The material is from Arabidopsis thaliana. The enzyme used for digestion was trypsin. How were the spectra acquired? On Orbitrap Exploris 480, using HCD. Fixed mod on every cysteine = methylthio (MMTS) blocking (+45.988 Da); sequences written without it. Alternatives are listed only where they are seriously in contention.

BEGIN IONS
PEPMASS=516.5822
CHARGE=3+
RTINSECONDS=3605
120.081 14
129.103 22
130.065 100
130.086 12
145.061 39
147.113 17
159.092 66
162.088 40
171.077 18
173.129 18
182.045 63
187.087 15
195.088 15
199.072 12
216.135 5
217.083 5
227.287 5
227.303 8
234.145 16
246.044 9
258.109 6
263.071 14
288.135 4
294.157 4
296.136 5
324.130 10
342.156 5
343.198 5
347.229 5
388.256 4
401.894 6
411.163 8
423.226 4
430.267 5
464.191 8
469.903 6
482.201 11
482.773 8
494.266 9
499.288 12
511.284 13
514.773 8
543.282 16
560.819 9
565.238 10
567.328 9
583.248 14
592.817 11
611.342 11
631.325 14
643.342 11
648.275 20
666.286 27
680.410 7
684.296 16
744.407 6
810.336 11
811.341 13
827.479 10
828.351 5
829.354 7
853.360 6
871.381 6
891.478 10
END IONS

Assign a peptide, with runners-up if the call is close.
DM(ox)TVGHFIHM(ox)LSK, 99%

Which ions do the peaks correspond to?
y1-H2O: 129.103
y1: 147.113
y9++: 543.282
y2: 234.145
b2: 263.071
imm(F): 120.081
y5: 631.325
y9-CH4SO++: 511.284
b2-CH4SO: 199.072
y1-NH3: 130.086
y11++: 643.342
y11-CH4SO++: 611.342
y10++: 592.817
y7: 891.478
y7-CH4SO: 827.479
y4: 494.266
y5-CH4SO: 567.328
y10-CH4SO++: 560.819
y8++: 514.773
y8-CH4SO++: 482.773
y6-CH4SO: 680.410
y6: 744.407
y2-H2O: 216.135
y4-CH4SO: 430.267
y3: 347.229